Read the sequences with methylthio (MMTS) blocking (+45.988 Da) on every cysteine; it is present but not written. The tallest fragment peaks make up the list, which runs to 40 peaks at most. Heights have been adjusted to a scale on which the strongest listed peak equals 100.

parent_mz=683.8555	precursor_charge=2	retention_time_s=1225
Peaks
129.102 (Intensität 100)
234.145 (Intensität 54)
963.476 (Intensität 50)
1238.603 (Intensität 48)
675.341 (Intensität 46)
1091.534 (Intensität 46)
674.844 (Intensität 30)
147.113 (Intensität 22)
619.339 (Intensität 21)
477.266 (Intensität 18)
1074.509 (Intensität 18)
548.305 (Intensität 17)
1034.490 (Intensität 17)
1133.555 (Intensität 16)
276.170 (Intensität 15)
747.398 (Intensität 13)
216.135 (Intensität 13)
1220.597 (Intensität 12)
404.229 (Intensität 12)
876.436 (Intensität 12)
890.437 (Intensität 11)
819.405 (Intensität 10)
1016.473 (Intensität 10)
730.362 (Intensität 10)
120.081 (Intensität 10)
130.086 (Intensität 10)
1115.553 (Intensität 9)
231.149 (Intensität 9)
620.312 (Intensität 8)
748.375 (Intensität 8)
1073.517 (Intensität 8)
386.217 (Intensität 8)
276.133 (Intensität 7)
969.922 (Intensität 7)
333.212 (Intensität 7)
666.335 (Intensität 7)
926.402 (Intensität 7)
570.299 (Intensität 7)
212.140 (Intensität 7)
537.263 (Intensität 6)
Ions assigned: 147.113 is y1 +K; 234.145 is y2 +S; 333.212 is y3 +V; 477.266 is y5 +GS; 548.305 is y6 +A; 619.339 is y7 +A; 747.398 is y8 +Q; 876.436 is y9 +E; 963.476 is y10 +S; 1091.534 is y11 +Q; 1238.603 is y12 +F; 276.170 is b2 +KF; 404.229 is b3 +Q; 819.405 is b7; 890.437 is b8 +A; 1034.490 is b10 +GS; 1133.555 is b11 +V; 1220.597 is b12 +S; 129.102 is y1-H2O; 130.086 is y1-NH3; 216.135 is y2-H2O; 1073.517 is y11-H2O; 1074.509 is y11-NH3; 537.263 is y11-H2O++; 386.217 is b3-H2O; 1016.473 is b10-H2O; 1115.553 is b11-H2O; 674.844 is precursor-H2O++; 675.341 is precursor-NH3++; 276.133 is int(FQ); 120.081 is imm. F
Proposed sequence: KFQSEQAAGSVSK, secure
Modified residues: none
Molecular formula: C58H95N17O21
Calculated monoisotopic mass: 1365.6888 Da
Explained intensity: 91%
Bond coverage: 11 of 12
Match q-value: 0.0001
Protein's organism: Rattus norvegicus
Neutral mass: 1365.696 Da
Order taken from the database: G9-S10

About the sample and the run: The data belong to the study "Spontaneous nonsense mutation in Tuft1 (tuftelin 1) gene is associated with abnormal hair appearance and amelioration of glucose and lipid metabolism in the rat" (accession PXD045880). organism=Rattus norvegicus. Experimental condition: strain: BXH6 recombinant inbred; material: liver; genotype: wild type. The proteins were cleaved with trypsin. The measurements used Orbitrap Exploris 480 as the mass spectrometer and HCD for fragmentation.